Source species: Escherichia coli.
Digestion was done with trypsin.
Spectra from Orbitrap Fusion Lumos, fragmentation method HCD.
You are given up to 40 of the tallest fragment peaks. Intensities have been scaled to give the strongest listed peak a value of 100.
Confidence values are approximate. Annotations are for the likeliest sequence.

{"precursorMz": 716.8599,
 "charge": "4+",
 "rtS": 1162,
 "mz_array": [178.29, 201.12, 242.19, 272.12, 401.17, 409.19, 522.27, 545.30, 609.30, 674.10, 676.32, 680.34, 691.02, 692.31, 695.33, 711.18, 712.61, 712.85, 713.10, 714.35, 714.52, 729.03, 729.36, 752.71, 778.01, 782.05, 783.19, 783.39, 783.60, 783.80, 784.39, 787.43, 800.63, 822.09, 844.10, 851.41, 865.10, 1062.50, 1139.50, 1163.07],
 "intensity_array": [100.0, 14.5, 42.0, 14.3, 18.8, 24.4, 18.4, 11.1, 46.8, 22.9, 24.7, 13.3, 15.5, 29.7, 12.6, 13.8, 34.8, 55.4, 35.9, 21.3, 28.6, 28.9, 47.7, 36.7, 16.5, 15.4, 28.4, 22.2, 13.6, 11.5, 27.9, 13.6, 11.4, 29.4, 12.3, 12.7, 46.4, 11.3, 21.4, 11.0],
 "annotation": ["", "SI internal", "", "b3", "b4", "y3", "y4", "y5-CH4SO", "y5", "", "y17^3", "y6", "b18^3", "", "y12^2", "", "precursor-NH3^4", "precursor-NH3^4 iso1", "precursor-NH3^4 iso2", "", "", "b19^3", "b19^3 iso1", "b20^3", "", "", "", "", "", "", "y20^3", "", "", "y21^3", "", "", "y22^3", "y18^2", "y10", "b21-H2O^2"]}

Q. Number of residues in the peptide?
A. 25 residues.

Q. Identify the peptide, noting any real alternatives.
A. GDVEIVKPQHVIC(+57.02)HLTDENASISM(+15.99)R
Probability correct: 99%

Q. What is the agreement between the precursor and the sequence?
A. The deviation from the calculated m/z of 716.8562 is +5.2 ppm.

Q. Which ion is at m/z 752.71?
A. m/z 752.71 is identified as b20^3, representing the first 20 residues (GDVEIVKPQHVICHLTDENA), charge 3+.